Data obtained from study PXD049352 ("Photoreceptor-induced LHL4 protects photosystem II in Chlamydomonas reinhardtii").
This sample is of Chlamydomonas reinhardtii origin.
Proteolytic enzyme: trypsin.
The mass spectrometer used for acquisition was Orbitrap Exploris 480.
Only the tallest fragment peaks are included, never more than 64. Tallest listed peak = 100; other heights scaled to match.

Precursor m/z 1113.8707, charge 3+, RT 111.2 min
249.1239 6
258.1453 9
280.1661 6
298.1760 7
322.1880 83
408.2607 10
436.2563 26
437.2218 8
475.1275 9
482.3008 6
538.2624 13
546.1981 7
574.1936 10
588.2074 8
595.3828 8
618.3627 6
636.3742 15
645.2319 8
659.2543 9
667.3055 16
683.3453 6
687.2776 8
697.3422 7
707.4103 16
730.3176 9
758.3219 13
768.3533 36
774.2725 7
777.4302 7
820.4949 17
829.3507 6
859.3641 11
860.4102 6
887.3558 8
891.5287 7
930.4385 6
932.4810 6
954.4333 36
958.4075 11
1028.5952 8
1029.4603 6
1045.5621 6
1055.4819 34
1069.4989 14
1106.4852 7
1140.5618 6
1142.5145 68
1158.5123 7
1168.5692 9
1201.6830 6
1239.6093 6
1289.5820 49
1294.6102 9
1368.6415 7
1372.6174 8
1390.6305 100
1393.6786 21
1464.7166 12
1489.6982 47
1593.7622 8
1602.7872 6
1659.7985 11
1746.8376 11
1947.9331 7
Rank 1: GPAPLSLALAHC[Trioxidation]DVAESGLVTFSTWTETDFR 85%
Modifications: trioxidation on C12
Chemical formula: C147H223N37O50S
Mass error: +4.1 ppm
Explained intensity: 76%
Bond coverage: 22 of 30
Protein's organism: Chlamydomonas reinhardtii
Stretches of unproven order: G1-L5, S6-L7, C12-D13, T28-D29, F30-R31
Matched peaks: y2 = 322.1880, y4 = 538.2624, y5 = 667.3055, y6 = 768.3533, y7 = 954.4333, y8 = 1055.4819, y9 = 1142.5145, y10 = 1289.5820, y11 = 1390.6305, y12 = 1489.6982, y13 = 1602.7872, y14 = 1659.7985, y15 = 1746.8376, b5 = 436.2563, b7 = 636.3742, b8 = 707.4103, b9 = 820.4949, b10 = 891.5287, b11 = 1028.5952, b13 = 1294.6102, b14 = 1393.6786, b14 2+ = 697.3422, b15 = 1464.7166, b16 = 1593.7622, y11-H2O = 1372.6174, b7-H2O = 618.3627, b18-H2O 2+ = 860.4102, a5 = 408.2607, int(TF) = 249.1239, int(SGL) = 258.1453, int(PLS-H2O) = 280.1661, int(PLS) = 298.1760, int(AHC[Trioxidation]D) = 475.1275, int(PLSLA) = 482.3008, int(PLSLAL) = 595.3828